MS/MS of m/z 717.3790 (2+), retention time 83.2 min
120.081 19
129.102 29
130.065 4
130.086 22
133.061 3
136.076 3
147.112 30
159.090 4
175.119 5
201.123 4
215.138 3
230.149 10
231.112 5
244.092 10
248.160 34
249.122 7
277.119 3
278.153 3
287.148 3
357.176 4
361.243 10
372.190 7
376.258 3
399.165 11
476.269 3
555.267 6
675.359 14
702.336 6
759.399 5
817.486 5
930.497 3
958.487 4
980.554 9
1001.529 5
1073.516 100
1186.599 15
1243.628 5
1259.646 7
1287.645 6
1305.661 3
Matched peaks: 120.081: Imm-F, 129.102: y1-H2O, 130.086: y1-NH3, 147.112: y1, 159.090: Imm-W, 215.138: int. IT, 230.149: y2-H2O, 231.112: a2, 248.160: y2, 361.243: y3, 372.190: b3, 399.165: int. PWD, 476.269: y4, 555.267: int. RPWD, 675.359: b5, 759.399: y6, 930.497: a7, 958.487: b7, 1073.516: b8, 1186.599: b9, 1259.646: a10, 1287.645: b10
Likeliest peptide: (pyro)-QFLFRPWDITK (confidence 0.99)
Elemental formula: C71H100N16O16
Theoretical neutral mass: 1432.7503 Da
Bonds covered: 6 of 10
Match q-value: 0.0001
Measured neutral mass: 1432.743 Da

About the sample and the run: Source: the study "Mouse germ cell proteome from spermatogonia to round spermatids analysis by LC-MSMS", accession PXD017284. The sample analysed here came from Mus musculus. Recorded for this sample: material: male germ cells; fraction: fraction 5. Peptides were produced with trypsin as the protease. Fragmentation was carried out by HCD, with Q Exactive HF as the instrument.